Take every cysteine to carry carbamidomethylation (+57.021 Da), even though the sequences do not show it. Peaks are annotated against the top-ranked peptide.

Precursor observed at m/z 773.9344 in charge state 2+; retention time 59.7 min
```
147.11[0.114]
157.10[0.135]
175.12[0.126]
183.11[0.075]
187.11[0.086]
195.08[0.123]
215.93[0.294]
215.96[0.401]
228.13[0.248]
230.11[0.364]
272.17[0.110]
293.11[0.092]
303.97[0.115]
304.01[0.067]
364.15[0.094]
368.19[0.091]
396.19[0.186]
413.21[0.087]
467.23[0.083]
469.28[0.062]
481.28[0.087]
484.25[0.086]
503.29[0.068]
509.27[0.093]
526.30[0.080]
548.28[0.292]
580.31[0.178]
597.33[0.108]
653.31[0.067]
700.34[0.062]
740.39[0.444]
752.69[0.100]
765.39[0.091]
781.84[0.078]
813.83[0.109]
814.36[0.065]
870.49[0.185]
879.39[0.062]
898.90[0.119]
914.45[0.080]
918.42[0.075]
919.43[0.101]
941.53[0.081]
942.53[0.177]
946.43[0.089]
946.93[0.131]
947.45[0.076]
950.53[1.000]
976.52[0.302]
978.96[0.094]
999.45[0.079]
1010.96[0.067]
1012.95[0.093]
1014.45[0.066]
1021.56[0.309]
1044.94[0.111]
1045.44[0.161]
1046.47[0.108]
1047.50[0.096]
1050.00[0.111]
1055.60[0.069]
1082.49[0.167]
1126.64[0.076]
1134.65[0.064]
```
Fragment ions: y1 = 147.11, internal LGG = 228.13, b5-NH3 = 396.19, b5 = 413.21, y4 = 469.28, b6-NH3 = 509.27, b6 = 526.30, b7-NH3 = 580.31, b7 = 597.33, y7 = 740.39, y9 = 950.53, y10 = 1021.56, y11 = 1134.65
Assignment: ALGGNLAPIPSSPQPK
Reliability: 90%
Modified residues: none
Elemental formula: C69H115N19O21
Error: +1.8 ppm
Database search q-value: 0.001
Protein: Protein piccolo (PCLO, F1N415)
Protein positions: 650-665
Species: Bos taurus
Order not fixed by the main ion series: A1-N5, P8-I9, P10-S12, P13-P15

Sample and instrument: The sample analysed here came from Bos taurus. Tissue homogenised with beads, protein extracted and digested with the PreOmics iST kit; peptides in 3% acetonitrile/0.1% formic acid analysed by label-free nanoLC-MS/MS on an M-Class UPLC coupled to a Q Exactive HF-X; MaxQuant/Andromeda search. The sample: material: hypothalamic arcuate nucleus. For digestion, trypsin was used. Fragmentation mode: HCD.